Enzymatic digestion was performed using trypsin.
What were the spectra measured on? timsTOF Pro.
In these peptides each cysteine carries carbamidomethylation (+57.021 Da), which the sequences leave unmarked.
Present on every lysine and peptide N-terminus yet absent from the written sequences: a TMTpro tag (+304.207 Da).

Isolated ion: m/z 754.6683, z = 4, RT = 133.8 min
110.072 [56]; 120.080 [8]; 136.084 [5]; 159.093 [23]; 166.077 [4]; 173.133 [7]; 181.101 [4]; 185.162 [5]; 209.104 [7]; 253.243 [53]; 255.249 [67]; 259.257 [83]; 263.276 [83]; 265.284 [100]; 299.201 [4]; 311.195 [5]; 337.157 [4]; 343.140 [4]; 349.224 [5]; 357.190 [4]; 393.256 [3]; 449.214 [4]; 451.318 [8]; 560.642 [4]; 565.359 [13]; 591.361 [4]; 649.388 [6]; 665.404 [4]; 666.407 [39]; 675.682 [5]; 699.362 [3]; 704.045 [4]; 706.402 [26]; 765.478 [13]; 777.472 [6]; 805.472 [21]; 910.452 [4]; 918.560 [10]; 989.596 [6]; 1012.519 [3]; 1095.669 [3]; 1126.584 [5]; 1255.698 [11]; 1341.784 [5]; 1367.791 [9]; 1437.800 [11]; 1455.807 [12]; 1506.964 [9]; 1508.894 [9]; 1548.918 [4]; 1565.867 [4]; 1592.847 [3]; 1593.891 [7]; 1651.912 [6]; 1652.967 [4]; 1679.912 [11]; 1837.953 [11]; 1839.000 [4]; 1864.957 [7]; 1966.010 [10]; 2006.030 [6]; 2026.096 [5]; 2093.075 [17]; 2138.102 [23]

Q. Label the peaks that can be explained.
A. [(451.318, "y1 +K"), (565.359, "y2 +N"), (666.407, "y3 +T"), (765.478, "y4 +V"), (706.402, "b4"), (805.472, "b5 +V"), (918.560, "b6 +I"), (989.596, "b7 +A"), (1255.698, "b9 +HE"), (1455.807, "b11 +IS"), (1592.847, "b12 +H"), (1679.912, "b13 +S"), (560.642, "b13(3+)"), (1012.519, "b16(2+) +WTG"), (2138.102, "b17 +N"), (649.388, "y3-NH3"), (1437.800, "b11-H2O"), (2006.030, "b16-H2O"), (777.472, "a5"), (1651.912, "a13"), (110.072, "Imm-H"), (159.093, "Imm-W")]

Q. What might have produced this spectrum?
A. SLSNVIAHEISHSWTGNLVTNK
Confidence in the match: firm, 99%

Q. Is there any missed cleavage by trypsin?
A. No site was missed.

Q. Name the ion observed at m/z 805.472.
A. Peak at m/z 805.472, assigned b5: the first 5 residues (SLSNV), charge 1+.